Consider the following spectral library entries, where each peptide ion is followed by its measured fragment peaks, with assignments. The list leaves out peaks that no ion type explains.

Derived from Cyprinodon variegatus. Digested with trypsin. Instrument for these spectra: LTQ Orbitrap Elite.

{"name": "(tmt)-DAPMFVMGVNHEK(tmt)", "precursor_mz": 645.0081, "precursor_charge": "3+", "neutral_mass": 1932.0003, "data": [[104.052,160,"imm M"],[110.071,353,"imm H"],[120.081,693,"imm F"],[189.069,57,"int(MG)"],[224.114,37,"int(NH-CO)"],[229.101,80,"int(PM)"],[230.170,711,"intact tag"],[239.114,37,"int(HE-CO)"],[252.109,86,"int(NH)"],[267.109,42,"int(HE)"],[288.137,45,"int(VMG)"],[345.197,277,"b1"],[376.169,94,"int(PMF)"],[376.276,549,"y1"],[388.239,182,"a2"],[416.235,658,"b2"],[487.308,74,"y2-H2O"],[505.318,582,"y2"],[513.287,394,"b3"],[642.377,459,"y3"],[739.393,108,"y4-NH3"],[756.421,226,"y4"],[763.402,409,"a5"],[791.396,1000,"b5"],[855.483,53,"y5"],[862.468,95,"a6"],[890.464,429,"b6"],[895.481,58,"y6-NH3"],[912.509,73,"y6"],[1021.501,49,"b7"],[1043.553,82,"y7"],[1078.527,142,"b8"]]}
Confidence: 99%